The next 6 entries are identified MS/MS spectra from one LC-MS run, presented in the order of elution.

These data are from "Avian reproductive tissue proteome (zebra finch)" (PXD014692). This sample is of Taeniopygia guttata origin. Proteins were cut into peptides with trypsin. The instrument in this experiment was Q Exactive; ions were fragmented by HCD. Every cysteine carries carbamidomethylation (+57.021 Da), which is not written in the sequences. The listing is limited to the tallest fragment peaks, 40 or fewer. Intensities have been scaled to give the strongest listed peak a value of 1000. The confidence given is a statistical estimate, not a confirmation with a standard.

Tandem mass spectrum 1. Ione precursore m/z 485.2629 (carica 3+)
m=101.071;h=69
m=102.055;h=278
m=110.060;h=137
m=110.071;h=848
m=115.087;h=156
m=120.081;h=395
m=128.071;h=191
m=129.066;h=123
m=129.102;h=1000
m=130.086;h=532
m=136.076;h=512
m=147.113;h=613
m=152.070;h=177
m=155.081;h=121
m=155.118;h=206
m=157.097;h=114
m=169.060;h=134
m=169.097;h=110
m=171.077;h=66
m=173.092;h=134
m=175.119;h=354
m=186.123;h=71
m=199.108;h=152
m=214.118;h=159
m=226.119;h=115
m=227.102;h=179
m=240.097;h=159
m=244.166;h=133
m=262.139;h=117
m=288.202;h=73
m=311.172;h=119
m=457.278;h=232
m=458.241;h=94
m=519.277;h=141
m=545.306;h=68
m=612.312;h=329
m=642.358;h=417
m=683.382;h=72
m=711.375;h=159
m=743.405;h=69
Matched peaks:
| m/z | ion |
|---|---|
| 175.119 | y(1)+ +R |
| 288.202 | y(2)+ +L |
| 545.306 | y(4)+ +QE |
| 642.358 | y(5)+ +P |
| 743.405 | y(6)+ +T |
| 458.241 | b(4)+ |
| 612.312 | b(6)+ +PG |
| 711.375 | b(7)+ +V |
| 519.277 | b(10)++ +TPQ |
| 683.382 | a(7)+ |
| 101.071 | immonium Q |
| 102.055 | immonium E |
Peptide matches:
- RAETPGVTPQELR (prob. 0.99)
Calculated mass: 1452.7685 Da | Bond coverage: 8 of 12

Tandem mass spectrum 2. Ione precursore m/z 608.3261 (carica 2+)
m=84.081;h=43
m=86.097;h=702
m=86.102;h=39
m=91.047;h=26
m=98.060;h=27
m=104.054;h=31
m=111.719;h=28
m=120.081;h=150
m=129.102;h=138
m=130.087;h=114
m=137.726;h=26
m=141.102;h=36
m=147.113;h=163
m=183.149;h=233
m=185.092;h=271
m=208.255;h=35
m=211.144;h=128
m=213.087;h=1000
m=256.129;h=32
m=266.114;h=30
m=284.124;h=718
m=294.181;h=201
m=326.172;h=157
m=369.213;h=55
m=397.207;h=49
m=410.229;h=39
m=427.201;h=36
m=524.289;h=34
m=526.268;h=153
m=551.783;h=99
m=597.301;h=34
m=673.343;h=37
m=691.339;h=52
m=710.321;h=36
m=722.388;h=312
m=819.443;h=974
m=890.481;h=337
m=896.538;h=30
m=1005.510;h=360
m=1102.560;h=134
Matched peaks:
| m/z | ion |
|---|---|
| 147.113 | y(1)+ +K |
| 294.181 | y(2)+ +F |
| 524.289 | y(4)+ +MV |
| 722.388 | y(6)+ +PT |
| 819.443 | y(7)+ +P |
| 410.229 | y(7)++ |
| 890.481 | y(8)+ +A |
| 1005.510 | y(9)+ +D |
| 1102.560 | y(10)+ +P |
| 551.783 | y(10)++ |
| 211.144 | b(2)+ +IP |
| 326.172 | b(3)+ +D |
| 397.207 | b(4)+ +A |
| 129.102 | y(1)-H2O+ |
| 130.087 | y(1)-NH3+ |
| 183.149 | a(2)+ |
| 369.213 | a(4)+ |
| 185.092 | PD-CO internal |
| 213.087 | PD internal |
| 284.124 | PDA internal |
| 427.201 | PPTM internal |
| 526.268 | PPTMV internal |
| 84.081 | immonium K-NH3 |
| 86.097 | immonium L/I |
| 104.054 | immonium M |
| 120.081 | immonium F |
Peptide matches:
- IPDAPPTMVFK (prob. 0.99)
Calculated mass: 1214.6369 Da | Bond coverage: 8 of 10

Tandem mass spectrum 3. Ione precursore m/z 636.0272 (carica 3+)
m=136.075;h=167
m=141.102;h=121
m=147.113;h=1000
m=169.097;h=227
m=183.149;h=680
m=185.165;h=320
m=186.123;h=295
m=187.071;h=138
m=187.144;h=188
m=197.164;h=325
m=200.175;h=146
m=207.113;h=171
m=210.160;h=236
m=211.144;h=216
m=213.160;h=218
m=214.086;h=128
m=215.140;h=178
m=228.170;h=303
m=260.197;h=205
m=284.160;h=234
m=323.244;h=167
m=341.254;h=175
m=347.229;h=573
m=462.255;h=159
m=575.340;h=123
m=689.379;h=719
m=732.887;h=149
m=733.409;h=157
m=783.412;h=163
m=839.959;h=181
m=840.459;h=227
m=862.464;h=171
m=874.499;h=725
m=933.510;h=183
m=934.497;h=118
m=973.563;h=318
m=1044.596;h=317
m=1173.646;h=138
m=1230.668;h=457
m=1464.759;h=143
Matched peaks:
| m/z | ion |
|---|---|
| 147.113 | y(1)+ +K |
| 347.229 | y(3)+ +TV |
| 862.464 | y(7)+ |
| 933.510 | y(8)+ +A |
| 783.412 | y(14)++ |
| 839.959 | y(15)++ +I |
| 228.170 | b(2)+ +KV |
| 341.254 | b(3)+ +I |
| 973.563 | b(9)+ |
| 1044.596 | b(10)+ +A |
| 210.160 | b(2)-H2O+ |
| 211.144 | b(2)-NH3+ |
| 323.244 | b(3)-H2O+ |
| 200.175 | a(2)+ |
| 840.459 | y(15)++ 13C |
Peptide matches:
- KVIQFVSGNALICETVK (prob. 0.90)
Calculated mass: 1905.0394 Da | Bond coverage: 6 of 16

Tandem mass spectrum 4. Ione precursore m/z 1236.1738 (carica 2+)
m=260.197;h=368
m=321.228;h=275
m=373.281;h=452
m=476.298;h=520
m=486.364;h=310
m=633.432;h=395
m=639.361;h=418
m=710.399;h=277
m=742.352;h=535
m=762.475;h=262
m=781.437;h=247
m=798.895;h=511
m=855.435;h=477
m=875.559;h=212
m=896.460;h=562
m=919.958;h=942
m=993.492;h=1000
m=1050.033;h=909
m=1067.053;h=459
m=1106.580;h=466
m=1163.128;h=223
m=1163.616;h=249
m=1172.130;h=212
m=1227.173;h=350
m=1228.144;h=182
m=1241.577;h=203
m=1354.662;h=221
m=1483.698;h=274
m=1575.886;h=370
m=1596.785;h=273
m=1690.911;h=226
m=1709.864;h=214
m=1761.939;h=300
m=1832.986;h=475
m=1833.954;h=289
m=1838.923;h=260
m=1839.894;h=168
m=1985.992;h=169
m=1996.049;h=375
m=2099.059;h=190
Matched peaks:
| m/z | ion |
|---|---|
| 260.197 | y(2)+ +LK |
| 373.281 | y(3)+ +L |
| 486.364 | y(4)+ +L |
| 633.432 | y(5)+ +F |
| 762.475 | y(6)+ +E |
| 875.559 | y(7)+ +L |
| 1575.886 | y(13)+ |
| 1690.911 | y(14)+ +D |
| 1761.939 | y(15)+ +A |
| 1832.986 | y(16)+ +A |
| 1996.049 | y(17)+ +Y |
| 1067.053 | y(18)++ +H |
| 1172.130 | y(20)++ +PL |
| 476.298 | b(4)+ |
| 639.361 | b(5)+ +Y |
| 710.399 | b(6)+ +A |
| 781.437 | b(7)+ +A |
| 896.460 | b(8)+ +D |
| 1241.577 | b(11)+ +CGQ |
| 1354.662 | b(12)+ +L |
| 1483.698 | b(13)+ +E |
| 742.352 | b(13)++ |
| 1596.785 | b(14)+ +I |
| 798.895 | b(14)++ |
| 1709.864 | b(15)+ +L |
| 855.435 | b(15)++ |
| 1838.923 | b(16)+ +E |
| 919.958 | b(16)++ |
| 1985.992 | b(17)+ +F |
| 993.492 | b(17)++ |
| 2099.059 | b(18)+ +L |
| 1050.033 | b(18)++ |
| 1106.580 | b(19)++ +L |
| 1163.128 | b(20)++ +L |
| 1163.616 | y(20)-NH3++ |
| 321.228 | b(3)-H2O+ |
| 1227.173 | p-H2O++ |
Peptide matches:
- KPLHYAADCGQLEILEFLLLK (prob. 0.99)
Calculated mass: 2470.3294 Da | Bond coverage: 17 of 20

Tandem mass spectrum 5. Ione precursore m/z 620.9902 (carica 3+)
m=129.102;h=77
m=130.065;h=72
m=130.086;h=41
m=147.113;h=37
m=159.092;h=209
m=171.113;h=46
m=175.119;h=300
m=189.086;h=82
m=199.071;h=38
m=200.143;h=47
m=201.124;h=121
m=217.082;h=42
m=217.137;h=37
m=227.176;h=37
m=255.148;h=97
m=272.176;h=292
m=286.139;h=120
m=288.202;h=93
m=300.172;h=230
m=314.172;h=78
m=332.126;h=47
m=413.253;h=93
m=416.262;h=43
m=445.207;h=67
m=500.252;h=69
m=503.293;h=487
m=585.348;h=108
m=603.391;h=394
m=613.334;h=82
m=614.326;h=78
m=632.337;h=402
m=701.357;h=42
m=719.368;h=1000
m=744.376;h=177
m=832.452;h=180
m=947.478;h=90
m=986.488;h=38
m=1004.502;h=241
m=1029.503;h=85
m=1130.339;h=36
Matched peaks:
| m/z | ion |
|---|---|
| 175.119 | y(1)+ +R |
| 288.202 | y(2)+ +L |
| 416.262 | y(3)+ +Q |
| 503.293 | y(4)+ +S |
| 632.337 | y(5)+ +E |
| 719.368 | y(6)+ +S |
| 832.452 | y(7)+ +L |
| 947.478 | y(8)+ +D |
| 1004.502 | y(9)+ +G |
| 300.172 | b(2)+ +WL |
| 413.253 | b(3)+ +L |
| 613.334 | b(5)+ +AE |
| 744.376 | b(6)+ +M |
| 1029.503 | b(9)+ +LGD |
| 614.326 | y(5)-H2O+ |
| 701.357 | y(6)-H2O+ |
| 986.488 | y(9)-H2O+ |
| 272.176 | a(2)+ |
| 171.113 | LG internal |
| 189.086 | SE-CO internal |
| 199.071 | SE-H2O internal |
| 201.124 | LS internal |
| 217.082 | SE internal |
| 227.176 | LL internal |
| 286.139 | LGD internal |
| 314.172 | LAE internal |
| 332.126 | AEM internal |
| 159.092 | immonium W |
Peptide matches:
- WLLAEMLGDLSESQLR (prob. 0.99)
Calculated mass: 1859.9451 Da | Bond coverage: 13 of 15

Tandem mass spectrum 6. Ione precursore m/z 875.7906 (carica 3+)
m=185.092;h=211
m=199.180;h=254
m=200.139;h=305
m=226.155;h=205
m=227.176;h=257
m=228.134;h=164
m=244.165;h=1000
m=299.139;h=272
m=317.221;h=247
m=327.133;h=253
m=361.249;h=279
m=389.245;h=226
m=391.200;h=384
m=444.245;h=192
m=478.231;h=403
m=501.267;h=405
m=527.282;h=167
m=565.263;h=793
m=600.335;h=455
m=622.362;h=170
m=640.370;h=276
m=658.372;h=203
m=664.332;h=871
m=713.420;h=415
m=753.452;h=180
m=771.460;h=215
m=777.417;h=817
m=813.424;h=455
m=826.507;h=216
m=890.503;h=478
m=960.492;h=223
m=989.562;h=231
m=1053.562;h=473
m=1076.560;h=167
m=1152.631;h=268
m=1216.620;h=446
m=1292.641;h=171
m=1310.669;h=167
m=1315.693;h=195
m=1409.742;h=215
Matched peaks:
| m/z | ion |
|---|---|
| 244.165 | y(2)+ +PK |
| 391.200 | y(3)+ +M[+15.9949] |
| 478.231 | y(4)+ +S |
| 565.263 | y(5)+ +S |
| 664.332 | y(6)+ +V |
| 777.417 | y(7)+ +L |
| 890.503 | y(8)+ +L |
| 1053.562 | y(9)+ +Y |
| 527.282 | y(9)++ |
| 1216.620 | y(10)+ +Y |
| 1315.693 | y(11)+ +V |
| 444.245 | b(5)+ |
| 658.372 | b(7)+ +TL |
| 771.460 | b(8)+ +L |
| 1076.560 | b(11)+ +GTM[+15.9949] |
| 1310.669 | b(13)+ +YA |
| 1409.742 | b(14)+ +V |
| 226.155 | y(2)-H2O+ |
| 501.267 | y(5)-CH4SO+ |
| 600.335 | y(6)-CH4SO+ |
| 713.420 | y(7)-CH4SO+ |
| 826.507 | y(8)-CH4SO+ |
| 989.562 | y(9)-CH4SO+ |
| 1152.631 | y(10)-CH4SO+ |
| 185.092 | b(2)-H2O+ |
| 640.370 | b(7)-H2O+ |
| 753.452 | b(8)-H2O+ |
| 1292.641 | b(13)-H2O+ |
| 199.180 | LL-CO internal |
| 227.176 | LL internal |
| 299.139 | YY-CO internal |
| 327.133 | YY internal |
Peptide matches:
- TTAGLTLLGTM[+15.9949]YAVYYLLVSSM[+15.9949]PK (prob. 0.99)
Calculated mass: 2624.3482 Da | Bond coverage: 14 of 23